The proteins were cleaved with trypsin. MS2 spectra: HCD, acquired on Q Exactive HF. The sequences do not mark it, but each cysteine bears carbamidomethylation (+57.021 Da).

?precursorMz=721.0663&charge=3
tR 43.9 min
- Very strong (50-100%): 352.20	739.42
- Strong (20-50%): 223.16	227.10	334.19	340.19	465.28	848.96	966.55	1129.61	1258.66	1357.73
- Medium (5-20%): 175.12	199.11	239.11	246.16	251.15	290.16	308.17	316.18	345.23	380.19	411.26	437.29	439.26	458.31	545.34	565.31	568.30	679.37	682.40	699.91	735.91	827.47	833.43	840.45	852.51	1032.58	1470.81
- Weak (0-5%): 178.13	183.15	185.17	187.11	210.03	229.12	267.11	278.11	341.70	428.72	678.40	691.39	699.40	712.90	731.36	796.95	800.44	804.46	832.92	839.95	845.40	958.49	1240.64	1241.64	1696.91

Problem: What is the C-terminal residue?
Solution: The residue is arginine (R).

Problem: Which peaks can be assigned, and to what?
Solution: 175.12 is y1 +R, 246.16 is y2 +A, 345.23 is y3 +V, 458.31 is y4 +I, 545.34 is y5 +S, 682.40 is y6 +H, 341.70 is y6²⁺, 739.42 is y7 +G, 852.51 is y8 +I, 966.55 is y9 +N, 1129.61 is y10 +Y, 565.31 is y10²⁺, 1258.66 is y11 +E, 1357.73 is y12 +V, 679.37 is y12²⁺, 1470.81 is y13 +I, 735.91 is y13²⁺, 800.44 is y14²⁺ +E, 1696.91 is y15 +P, 848.96 is y15²⁺, 352.20 is b3 +LTH, 465.28 is b4 +I, 691.39 is b6 +PE, 804.46 is b7 +I, 1032.58 is b9 +VE, 1240.64 is y11-H2O, 1241.64 is y11-NH3, 839.95 is y15-H2O²⁺, 840.45 is y15-NH3²⁺, 334.19 is b3-H2O, 437.29 is a4, 199.11 is internal PE-CO, 223.16 is internal HI-CO, 227.10 is internal PE, 229.12 is internal VE, 239.11 is internal TH, 251.15 is internal HI, 278.11 is internal YN, 308.17 is internal IGH, 340.19 is internal IPE, 439.26 is internal PEIV, 568.30 is internal PEIVE, 731.36 is internal PEIVEY

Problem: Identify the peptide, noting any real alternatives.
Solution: LTHIPEIVEYNIGHSIVAR [secure, 99%]